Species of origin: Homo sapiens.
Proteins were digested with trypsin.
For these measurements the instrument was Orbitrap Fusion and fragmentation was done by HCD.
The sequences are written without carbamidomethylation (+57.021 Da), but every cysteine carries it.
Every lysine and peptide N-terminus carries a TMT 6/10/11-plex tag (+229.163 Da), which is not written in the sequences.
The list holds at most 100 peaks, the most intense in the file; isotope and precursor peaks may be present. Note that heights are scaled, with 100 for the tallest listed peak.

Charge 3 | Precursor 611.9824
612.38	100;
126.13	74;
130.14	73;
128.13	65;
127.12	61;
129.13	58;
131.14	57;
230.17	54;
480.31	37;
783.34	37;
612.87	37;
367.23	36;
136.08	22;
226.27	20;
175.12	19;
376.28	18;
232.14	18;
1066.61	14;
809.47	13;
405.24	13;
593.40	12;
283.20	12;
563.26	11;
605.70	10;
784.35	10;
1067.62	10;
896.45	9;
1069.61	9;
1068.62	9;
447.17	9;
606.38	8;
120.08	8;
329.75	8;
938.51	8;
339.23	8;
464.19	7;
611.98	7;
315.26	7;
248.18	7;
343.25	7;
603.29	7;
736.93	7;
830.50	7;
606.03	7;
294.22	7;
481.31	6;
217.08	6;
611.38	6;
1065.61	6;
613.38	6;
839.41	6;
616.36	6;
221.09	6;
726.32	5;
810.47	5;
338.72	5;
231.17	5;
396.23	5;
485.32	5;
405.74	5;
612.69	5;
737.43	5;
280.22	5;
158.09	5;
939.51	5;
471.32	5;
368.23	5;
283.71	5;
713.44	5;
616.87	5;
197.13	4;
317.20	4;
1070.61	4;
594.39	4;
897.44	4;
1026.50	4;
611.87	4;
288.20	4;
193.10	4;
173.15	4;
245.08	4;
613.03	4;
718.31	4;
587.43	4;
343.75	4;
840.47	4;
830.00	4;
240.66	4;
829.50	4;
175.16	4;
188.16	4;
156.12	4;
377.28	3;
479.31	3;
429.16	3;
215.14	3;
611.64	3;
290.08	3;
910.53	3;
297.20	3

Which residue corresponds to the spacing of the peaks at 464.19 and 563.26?
That is a gap of 99.07, so it matches valine (V) (residue mass 99.07).

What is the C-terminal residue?
R, that is, arginine.

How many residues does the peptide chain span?
A total of 13 residues.

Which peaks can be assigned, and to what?
reporter ion (126.13), reporter ion (127.12), reporter ion (128.13), reporter ion (129.13), reporter ion (130.14), reporter ion (131.14), Y immonium (136.08), y1-NH3 (158.09), y1 (175.12), cleaved tag (230.17), cleaved tag iso1 (231.17), b2^2+ (240.66), b3-H2O^2+ (288.20), b3^2+ (297.20), b4-H2O^2+ (338.72), a1 (339.23), b1 (367.23), b1 iso1 (368.23), b5-H2O^2+ (396.23), b5^2+ (405.24), b5^2+ iso1 (405.74), y3-NH3 (447.17), y3 (464.19), b2 (480.31), b2 iso1 (481.31), y4 (563.26), b3 (593.40), parent^3+ (611.98), y5 (726.32), y6 (783.34), y6 iso1 (784.35), b5 (809.47), b5 iso1 (810.47), b6 (938.51), b6 iso1 (939.51)

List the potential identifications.
HLITDELGYVCER (prob. 99%)

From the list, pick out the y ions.
y1, y3, y4, y5 and y6.

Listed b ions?
b1, b2, b3, b5 and b6.

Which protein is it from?
SREBP regulating gene protein (SPRING1, Q9H741), residues 83 to 95.